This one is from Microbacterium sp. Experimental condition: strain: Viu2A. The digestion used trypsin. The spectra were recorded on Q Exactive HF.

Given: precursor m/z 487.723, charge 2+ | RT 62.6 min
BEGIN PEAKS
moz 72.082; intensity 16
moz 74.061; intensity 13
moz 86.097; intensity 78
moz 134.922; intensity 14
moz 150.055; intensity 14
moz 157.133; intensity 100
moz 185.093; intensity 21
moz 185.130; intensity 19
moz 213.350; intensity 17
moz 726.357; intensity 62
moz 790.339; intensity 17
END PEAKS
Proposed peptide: TM[Oxidation]DFAAFR, 60%
Peaks accounted for: {"726.36": "y6", "185.09": "b2-CH4SO", "74.06": "a1"}